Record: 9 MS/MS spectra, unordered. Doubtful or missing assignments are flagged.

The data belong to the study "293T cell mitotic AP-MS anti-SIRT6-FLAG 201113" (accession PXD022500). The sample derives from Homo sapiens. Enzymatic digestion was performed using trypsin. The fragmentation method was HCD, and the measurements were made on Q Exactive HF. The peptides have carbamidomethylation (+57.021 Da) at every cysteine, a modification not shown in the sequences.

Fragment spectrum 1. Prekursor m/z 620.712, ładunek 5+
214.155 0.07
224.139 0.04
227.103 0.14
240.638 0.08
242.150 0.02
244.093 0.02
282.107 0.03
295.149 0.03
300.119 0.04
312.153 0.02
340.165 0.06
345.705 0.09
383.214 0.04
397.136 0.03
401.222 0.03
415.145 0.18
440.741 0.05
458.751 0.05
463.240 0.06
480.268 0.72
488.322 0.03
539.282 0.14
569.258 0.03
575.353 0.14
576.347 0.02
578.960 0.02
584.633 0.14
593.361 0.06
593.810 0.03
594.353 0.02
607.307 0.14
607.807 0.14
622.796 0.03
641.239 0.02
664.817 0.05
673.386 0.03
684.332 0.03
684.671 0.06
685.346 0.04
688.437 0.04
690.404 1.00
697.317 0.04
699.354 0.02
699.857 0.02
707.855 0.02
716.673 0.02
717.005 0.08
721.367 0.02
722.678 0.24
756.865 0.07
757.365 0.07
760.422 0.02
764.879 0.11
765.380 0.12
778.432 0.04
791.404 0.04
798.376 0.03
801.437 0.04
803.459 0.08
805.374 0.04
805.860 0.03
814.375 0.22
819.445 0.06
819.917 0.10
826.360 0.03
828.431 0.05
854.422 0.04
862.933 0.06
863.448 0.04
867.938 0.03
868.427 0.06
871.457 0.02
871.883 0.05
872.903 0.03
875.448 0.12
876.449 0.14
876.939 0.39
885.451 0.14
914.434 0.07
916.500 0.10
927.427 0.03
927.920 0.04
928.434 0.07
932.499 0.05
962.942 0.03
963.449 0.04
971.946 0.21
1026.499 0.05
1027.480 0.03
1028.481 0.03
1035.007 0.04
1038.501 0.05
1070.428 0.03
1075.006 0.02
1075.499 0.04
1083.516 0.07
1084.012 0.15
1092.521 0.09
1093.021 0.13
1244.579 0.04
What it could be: {"QLSIDTRPFRPASEGNPSDDPEPLPAHR": "90%"}
Share of listed intensity explained: 54%
Residues the ladder does not order: Q1-L2, S3-G15, P17-D19, P23-L24, A26-R28
Identified fragments: 214.16 (a2) | 224.14 (b2-H2O) | 227.10 (internal PE) | 240.64 (y4++) | 242.15 (b2) | 282.11 (internal PSD-H2O) | 295.15 (y2-NH3) | 300.12 (internal PSD) | 312.15 (b3-NH3) | 345.71 (y6++) | 383.21 (y3) | 401.22 (y7-H2O++) | 415.15 (internal PSDD) | 458.75 (y8++) | 463.24 (y4-NH3) | 480.27 (y4) | 539.28 (b5-H2O) | 641.24 (internal PSDDPE) | 690.40 (y6) | 791.40 (b14-NH3++) | 801.44 (y7-H2O) | 819.45 (y7) | 819.92 (b15-NH3++) | 828.43 (b15++) | 876.45 (b16-H2O++) | 876.94 (b16-NH3++) | 885.45 (b16++) | 916.50 (y8) | 1026.50 (b19-NH3++) | 1035.01 (b19++) | 1083.52 (b20-H2O++) | 1084.01 (b20-NH3++) | 1092.52 (b20++) | 1093.02 (b20++ iso1)

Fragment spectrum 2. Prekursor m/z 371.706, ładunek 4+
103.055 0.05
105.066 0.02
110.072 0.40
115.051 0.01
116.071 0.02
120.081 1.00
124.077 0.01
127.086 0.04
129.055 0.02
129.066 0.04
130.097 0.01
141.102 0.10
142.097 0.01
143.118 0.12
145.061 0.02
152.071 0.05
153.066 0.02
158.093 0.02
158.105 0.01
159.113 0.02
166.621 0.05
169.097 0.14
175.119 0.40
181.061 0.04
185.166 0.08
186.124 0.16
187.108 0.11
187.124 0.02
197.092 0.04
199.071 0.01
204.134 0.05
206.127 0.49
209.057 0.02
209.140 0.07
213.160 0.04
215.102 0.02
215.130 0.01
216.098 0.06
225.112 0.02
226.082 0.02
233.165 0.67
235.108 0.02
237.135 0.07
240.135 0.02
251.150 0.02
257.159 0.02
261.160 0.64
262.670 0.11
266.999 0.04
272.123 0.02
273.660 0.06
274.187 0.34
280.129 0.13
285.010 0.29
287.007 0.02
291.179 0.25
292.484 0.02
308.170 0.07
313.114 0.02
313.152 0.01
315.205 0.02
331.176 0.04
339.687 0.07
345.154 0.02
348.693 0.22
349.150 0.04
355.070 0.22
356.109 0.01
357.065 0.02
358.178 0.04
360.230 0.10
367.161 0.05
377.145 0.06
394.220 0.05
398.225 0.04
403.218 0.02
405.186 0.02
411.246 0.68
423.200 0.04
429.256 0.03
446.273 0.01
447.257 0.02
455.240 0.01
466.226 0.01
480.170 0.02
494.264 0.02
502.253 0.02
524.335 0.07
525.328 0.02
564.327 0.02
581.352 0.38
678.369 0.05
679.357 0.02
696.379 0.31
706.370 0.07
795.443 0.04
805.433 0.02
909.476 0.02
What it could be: {"FLVSQNVDGLHVR": "99%"}
Share of listed intensity explained: 74%
Residues the ladder does not order: F1-L2, Q5-N6
Identified fragments: 110.07 (immonium H) | 120.08 (immonium F) | 158.09 (y1-NH3) | 159.11 (internal VS-CO) | 169.10 (internal VS-H2O) | 175.12 (y1) | 185.17 (internal LV-CO) | 187.11 (internal VS) | 206.13 (y3++) | 209.14 (internal HV-CO) | 213.16 (internal LV) | 215.10 (internal VD) | 216.10 (internal SQ) | 233.17 (a2) | 237.14 (internal HV) | 251.15 (internal LH) | 257.16 (y2-NH3) | 261.16 (b2) | 262.67 (y4++) | 272.12 (internal VDG) | 274.19 (y2) | 291.18 (y5++) | 308.17 (internal GLH) | 339.69 (y6-H2O++) | 348.69 (y6++) | 360.23 (b3) | 394.22 (y3-NH3) | 398.23 (y7++) | 411.25 (y3) | 423.20 (internal DGLH) | 447.26 (b4) | 524.34 (y4) | 564.33 (y5-NH3) | 581.35 (y5) | 678.37 (y6-H2O) | 679.36 (y6-NH3) | 696.38 (y6) | 795.44 (y7)

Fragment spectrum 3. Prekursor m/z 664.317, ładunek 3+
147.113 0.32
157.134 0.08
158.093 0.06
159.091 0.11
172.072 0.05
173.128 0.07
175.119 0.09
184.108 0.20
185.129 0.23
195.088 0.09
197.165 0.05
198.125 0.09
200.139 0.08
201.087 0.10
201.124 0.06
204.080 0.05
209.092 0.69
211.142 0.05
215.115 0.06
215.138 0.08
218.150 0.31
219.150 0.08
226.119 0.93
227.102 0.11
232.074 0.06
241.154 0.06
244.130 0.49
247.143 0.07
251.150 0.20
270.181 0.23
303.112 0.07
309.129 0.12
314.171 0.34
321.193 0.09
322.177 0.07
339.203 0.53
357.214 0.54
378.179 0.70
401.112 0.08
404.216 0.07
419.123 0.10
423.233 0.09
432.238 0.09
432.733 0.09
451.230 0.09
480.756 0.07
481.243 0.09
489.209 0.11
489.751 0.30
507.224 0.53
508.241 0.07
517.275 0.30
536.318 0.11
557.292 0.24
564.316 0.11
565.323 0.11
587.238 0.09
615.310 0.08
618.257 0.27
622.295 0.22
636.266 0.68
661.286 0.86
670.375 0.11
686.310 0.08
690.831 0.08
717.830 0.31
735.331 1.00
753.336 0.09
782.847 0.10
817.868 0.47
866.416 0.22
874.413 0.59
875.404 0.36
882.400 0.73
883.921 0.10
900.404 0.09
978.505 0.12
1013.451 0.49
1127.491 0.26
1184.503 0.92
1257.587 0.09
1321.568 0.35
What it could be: {"DKLAELHGNMFVEECAK": "99%"}
Share of listed intensity explained: 76%
Residues the ladder does not order: D1-K2, A4-E5
Identified fragments: 147.11 (y1) | 157.13 (internal LA-CO) | 172.07 (internal GN) | 185.13 (internal LA) | 195.09 (internal HG) | 200.14 (y2-H2O) | 201.09 (internal AE) | 201.12 (y2-NH3) | 204.08 (internal CA-CO) | 218.15 (y2) | 219.15 (internal FV-CO) | 226.12 (b2-H2O) | 227.10 (b2-NH3) | 232.07 (internal CA) | 244.13 (b2) | 247.14 (internal FV) | 251.15 (internal LH) | 303.11 (internal GNM) | 309.13 (internal HGN) | 314.17 (internal LAE) | 339.20 (b3-H2O) | 357.21 (b3) | 378.18 (y3) | 401.11 (internal EEC-H2O) | 404.22 (b7++) | 419.12 (internal EEC) | 432.73 (b8++) | 451.23 (internal AELH) | 480.76 (b9-H2O++) | 481.24 (b9-NH3++) | 489.21 (y4-H2O) | 489.75 (b9++) | 507.22 (y4) | 557.29 (b5) | 618.26 (y5-H2O) | 636.27 (y5) | 661.29 (y11++) | 670.38 (b6) | 717.83 (y12++) | 735.33 (y6) | 817.87 (y14++) | 874.41 (y15++) | 882.40 (y7) | 978.51 (b9) | 1013.45 (y8) | 1127.49 (y9) | 1184.50 (y10) | 1321.57 (y11)

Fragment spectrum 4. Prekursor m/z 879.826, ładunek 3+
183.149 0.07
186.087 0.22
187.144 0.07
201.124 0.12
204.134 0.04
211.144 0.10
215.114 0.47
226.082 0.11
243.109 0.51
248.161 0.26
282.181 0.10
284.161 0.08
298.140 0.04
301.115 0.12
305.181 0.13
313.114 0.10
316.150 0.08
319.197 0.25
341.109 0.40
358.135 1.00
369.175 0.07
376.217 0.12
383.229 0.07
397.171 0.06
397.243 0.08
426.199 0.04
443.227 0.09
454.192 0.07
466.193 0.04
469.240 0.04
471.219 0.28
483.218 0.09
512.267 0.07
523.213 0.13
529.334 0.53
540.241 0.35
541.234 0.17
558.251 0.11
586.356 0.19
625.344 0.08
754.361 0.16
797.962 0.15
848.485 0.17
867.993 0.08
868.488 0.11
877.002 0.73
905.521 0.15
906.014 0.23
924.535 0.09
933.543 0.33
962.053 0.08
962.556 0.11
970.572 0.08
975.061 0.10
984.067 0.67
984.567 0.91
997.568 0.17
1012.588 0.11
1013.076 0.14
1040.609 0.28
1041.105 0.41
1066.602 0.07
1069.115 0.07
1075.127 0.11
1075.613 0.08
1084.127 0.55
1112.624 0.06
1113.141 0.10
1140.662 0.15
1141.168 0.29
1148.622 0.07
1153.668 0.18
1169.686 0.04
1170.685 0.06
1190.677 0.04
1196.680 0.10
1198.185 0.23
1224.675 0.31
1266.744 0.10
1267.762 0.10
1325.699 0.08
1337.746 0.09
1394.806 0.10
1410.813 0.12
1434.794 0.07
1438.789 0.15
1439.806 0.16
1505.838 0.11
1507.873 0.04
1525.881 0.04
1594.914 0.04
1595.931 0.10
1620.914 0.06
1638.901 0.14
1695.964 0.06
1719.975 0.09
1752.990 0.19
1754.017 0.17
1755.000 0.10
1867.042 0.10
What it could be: unknown

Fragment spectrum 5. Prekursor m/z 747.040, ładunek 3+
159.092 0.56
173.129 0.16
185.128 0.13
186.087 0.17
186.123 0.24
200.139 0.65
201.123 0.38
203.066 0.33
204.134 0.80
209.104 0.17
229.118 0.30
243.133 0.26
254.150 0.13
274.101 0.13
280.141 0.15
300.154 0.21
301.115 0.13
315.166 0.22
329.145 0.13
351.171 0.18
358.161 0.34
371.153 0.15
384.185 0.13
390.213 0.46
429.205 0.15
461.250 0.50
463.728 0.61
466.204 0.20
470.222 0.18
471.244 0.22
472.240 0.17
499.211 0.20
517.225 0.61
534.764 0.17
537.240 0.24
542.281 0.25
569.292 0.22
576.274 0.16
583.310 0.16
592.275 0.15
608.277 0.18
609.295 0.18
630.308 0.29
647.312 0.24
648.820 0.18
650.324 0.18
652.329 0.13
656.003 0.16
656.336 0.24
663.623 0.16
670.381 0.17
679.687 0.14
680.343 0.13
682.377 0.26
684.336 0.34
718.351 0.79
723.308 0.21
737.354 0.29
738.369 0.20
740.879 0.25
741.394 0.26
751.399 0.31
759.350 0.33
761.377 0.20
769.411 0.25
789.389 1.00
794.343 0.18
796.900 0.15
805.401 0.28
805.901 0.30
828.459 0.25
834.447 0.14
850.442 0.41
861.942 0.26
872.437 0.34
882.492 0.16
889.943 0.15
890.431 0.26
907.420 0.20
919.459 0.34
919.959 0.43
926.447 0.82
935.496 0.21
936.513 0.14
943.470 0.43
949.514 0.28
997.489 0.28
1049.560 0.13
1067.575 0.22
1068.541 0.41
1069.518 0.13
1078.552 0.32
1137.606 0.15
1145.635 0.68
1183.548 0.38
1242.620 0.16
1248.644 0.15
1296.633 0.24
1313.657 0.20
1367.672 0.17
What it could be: no reliable match

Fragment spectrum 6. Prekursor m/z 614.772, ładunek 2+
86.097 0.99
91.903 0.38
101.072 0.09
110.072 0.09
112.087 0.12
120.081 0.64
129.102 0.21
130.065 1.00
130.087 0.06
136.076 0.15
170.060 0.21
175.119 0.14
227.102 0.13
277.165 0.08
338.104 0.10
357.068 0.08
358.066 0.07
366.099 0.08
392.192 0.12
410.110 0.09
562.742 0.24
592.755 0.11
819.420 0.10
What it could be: unidentified

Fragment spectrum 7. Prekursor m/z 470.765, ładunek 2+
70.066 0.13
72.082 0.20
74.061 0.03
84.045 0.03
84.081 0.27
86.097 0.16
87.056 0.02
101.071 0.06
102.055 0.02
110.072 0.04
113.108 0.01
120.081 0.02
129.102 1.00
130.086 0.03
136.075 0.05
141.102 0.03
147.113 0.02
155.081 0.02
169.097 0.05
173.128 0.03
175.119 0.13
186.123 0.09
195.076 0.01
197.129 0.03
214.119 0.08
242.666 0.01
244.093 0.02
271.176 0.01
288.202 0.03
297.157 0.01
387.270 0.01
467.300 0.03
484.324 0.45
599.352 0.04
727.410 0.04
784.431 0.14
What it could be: no peptide assigned

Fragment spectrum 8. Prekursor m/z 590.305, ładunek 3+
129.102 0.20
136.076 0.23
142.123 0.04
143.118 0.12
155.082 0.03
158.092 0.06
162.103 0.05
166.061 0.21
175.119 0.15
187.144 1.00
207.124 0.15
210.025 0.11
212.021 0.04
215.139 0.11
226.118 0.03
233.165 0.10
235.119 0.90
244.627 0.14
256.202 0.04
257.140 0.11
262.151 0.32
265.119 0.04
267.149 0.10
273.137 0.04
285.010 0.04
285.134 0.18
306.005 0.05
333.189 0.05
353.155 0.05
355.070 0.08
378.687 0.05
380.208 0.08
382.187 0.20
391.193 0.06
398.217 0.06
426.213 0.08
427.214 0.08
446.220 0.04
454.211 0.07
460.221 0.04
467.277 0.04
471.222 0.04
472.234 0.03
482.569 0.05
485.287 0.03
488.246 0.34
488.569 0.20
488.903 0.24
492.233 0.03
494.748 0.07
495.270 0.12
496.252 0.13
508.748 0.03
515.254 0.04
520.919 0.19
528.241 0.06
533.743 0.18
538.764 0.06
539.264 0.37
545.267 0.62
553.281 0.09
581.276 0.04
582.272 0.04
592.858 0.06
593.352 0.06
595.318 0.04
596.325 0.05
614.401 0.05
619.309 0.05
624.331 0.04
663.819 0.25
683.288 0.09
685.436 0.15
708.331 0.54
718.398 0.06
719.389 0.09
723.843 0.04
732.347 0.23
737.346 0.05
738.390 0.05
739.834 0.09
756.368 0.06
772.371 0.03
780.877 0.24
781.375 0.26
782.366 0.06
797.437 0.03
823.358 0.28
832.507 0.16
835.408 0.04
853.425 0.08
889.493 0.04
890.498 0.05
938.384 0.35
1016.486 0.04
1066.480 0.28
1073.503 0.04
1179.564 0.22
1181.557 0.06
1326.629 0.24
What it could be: none found

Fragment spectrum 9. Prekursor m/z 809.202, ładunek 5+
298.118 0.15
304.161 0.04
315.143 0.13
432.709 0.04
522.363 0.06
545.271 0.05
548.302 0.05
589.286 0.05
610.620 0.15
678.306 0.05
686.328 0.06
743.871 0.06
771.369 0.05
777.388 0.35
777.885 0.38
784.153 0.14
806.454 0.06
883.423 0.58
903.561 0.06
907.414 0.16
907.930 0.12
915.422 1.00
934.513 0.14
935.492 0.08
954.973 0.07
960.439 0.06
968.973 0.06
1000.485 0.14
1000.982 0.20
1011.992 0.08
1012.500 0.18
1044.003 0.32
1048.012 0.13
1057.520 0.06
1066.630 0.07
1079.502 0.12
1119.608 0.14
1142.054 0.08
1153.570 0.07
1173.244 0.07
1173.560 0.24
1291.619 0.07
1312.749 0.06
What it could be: no confident match